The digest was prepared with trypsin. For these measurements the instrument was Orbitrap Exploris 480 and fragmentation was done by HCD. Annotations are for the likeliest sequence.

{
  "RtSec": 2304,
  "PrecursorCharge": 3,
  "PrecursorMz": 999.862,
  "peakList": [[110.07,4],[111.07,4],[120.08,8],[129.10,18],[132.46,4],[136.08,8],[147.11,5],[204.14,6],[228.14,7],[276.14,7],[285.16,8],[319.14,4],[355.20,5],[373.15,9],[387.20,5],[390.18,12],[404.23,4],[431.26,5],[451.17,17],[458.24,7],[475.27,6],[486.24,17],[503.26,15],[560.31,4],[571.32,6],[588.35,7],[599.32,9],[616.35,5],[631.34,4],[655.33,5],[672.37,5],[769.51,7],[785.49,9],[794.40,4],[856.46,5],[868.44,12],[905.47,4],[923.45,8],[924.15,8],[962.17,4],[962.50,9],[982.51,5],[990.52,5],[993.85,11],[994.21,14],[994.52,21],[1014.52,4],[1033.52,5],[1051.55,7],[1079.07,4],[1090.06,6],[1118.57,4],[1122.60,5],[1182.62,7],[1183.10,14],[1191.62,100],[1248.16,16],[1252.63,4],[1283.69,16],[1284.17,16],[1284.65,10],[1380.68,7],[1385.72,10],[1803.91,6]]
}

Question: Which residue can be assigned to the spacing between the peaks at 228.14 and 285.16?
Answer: The two peaks differ by 57.02; this matches glycine (G), residue mass 57.02.

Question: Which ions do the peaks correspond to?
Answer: 120.08 (imm F); 129.10 (y1-H2O+); 136.08 (imm Y); 147.11 (y1+); 204.14 (y2+); 228.14 (b2+); 276.14 (internal-GFA); 285.16 (b3+); 319.14 (internal-NGF); 355.20 (internal-PEK); 390.18 (internal-NGFA); 431.26 (y4+); 475.27 (a5+); 486.24 (b5-NH3+); 503.26 (b5+); 560.31 (y5+); 588.35 (a6+); 599.32 (b6-NH3+); 616.35 (b6+); 631.34 (y6+); 672.37 (internal-PEKFVA); 794.40 (y7+); 923.45 (y8+); 924.15 (y25+++); 962.17 (y26+++); 962.50 (y26+++ iso1); 993.85 (p-H2O+++); 1014.52 (y18++); 1033.52 (y9-H2O+); 1051.55 (y9+); 1122.60 (y10+); 1182.62 (y21-H2O++); 1183.10 (y21-NH3++); 1191.62 (y21++); 1248.16 (y22++); 1283.69 (y23++); 1284.17 (b23++); 1380.68 (y12+); 1385.72 (y25++)

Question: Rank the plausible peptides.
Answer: LNGFAIPEKFVATTKEEAKEYAENLGK (99%)